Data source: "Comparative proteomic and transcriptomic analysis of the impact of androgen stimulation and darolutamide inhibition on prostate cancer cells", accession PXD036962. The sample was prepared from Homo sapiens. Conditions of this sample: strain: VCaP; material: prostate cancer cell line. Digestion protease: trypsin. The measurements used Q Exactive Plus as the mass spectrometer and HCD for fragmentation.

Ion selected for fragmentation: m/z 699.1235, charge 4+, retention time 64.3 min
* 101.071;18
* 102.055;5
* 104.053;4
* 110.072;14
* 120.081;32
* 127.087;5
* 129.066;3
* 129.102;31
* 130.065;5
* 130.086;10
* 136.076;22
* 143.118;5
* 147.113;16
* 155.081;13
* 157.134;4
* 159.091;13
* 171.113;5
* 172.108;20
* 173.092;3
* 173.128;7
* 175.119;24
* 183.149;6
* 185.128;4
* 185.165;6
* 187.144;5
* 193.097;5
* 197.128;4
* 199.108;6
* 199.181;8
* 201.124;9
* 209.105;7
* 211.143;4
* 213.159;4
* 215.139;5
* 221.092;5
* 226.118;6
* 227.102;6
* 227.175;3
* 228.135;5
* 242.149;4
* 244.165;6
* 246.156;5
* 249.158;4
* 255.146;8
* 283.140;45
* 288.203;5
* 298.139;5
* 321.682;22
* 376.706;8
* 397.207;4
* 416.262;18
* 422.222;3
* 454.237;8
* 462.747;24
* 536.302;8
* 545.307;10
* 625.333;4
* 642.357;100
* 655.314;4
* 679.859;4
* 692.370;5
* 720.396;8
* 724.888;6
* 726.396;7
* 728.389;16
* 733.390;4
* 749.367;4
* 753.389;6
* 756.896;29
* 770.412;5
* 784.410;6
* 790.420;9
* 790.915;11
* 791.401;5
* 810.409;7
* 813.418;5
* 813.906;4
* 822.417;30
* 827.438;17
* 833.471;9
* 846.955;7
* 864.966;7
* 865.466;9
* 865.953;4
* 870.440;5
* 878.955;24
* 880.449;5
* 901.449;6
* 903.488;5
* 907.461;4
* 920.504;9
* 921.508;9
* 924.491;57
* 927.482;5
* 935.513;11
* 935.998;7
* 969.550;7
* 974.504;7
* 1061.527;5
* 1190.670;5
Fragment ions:
175.119,y1 +R
246.156,y2 +A
416.262,y4 +AV
545.307,y5 +E
642.357,y6 +P
321.682,y6 2+
770.412,y7 +Q
827.438,y8 +G
924.491,y9 +P
462.747,y9 2+
813.418,y22 3+
969.550,b8
692.370,b12 2+
756.896,b13 2+ +E
822.417,b14 2+ +M
878.955,b15 2+ +L
625.333,y6-NH3
753.389,y7-NH3
376.706,y7-H2O 2+
810.409,y8-NH3
907.461,y9-NH3
454.237,y9-NH3 2+
211.143,b2-NH3
813.906,b14-NH3 2+
870.440,b15-NH3 2+
127.087,int(PG-CO)
143.118,int(AV-CO)
155.081,int(PG)
171.113,int(AV)
173.128,int(LS-CO)
199.108,int(PE-CO)
199.181,int(LL-CO)
201.124,int(LS)
226.118,int(QP)
227.102,int(PE)
227.175,int(LL)
228.135,int(VQ)
242.149,int(AVA)
283.140,int(PGQ)
298.139,int(PEA)
397.207,int(PEAV)
101.071,Imm-Q
102.055,Imm-E
104.053,Imm-M
Peptide matches: {"KVQQELSRPGM[+15.9949]LEMLLPGQPEAVAR": "confident"}
Formula: C120H205N35O37S2; Mass error: -1.0 ppm; Matched intensity: 57%; Bond coverage: 14 of 24; Protein match: Glutathione synthetase (GSS, P48637); Position in protein: 306-330